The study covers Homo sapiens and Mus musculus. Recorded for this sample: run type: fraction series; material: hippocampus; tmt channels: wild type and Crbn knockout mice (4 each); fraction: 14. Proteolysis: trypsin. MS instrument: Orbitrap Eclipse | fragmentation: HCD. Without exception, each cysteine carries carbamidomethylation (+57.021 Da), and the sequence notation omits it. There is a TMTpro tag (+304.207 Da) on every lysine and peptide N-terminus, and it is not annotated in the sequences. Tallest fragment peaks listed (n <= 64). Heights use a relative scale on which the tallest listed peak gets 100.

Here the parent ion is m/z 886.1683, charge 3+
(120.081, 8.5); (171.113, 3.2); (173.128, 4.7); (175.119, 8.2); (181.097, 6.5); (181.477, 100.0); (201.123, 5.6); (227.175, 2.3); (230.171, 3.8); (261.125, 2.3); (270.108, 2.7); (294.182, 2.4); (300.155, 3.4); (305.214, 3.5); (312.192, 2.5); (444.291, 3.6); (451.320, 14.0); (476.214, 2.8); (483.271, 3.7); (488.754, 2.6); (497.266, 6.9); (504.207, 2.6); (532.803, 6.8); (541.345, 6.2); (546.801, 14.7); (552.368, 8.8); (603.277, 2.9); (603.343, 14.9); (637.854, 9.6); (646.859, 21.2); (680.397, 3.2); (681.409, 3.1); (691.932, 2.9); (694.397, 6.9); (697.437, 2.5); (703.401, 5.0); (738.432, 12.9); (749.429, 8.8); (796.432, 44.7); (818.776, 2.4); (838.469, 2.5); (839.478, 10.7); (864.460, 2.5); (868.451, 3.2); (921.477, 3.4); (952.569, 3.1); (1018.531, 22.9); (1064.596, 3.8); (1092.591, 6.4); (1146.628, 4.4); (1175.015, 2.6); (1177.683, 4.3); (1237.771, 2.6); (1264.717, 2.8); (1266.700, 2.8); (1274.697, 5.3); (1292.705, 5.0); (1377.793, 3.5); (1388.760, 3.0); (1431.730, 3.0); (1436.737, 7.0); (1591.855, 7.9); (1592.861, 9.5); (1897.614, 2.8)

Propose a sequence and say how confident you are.
1. RPFGCAVLSIADLLTGETK (prob. 0.99)

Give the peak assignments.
{"y1": 451.320, "y2": 552.368, "y3": 681.409, "y4": 738.432, "y5": 839.478, "y6": 952.569, "b6^2+": 497.266, "b7": 1092.591, "b7^2+": 546.801, "b8^2+": 603.343, "b9": 1292.705, "b9^2+": 646.859, "b10^2+": 703.401, "b12": 1591.855, "b12^2+": 796.432, "b2-17": 541.345, "b6-17^2+": 488.754, "b9-18": 1274.697, "b9-18^2+": 637.854, "b10-17": 1388.760, "b10-18^2+": 694.397, "a7": 1064.596, "a9": 1264.717, "int. AV": 171.113, "int. LS-28": 173.128, "int. LS": 201.123, "int. LL": 227.175, "int. IAD": 300.155, "F immonium": 120.081, "whole tag": 305.214, "b12 13C": 1592.861}

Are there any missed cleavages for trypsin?
No.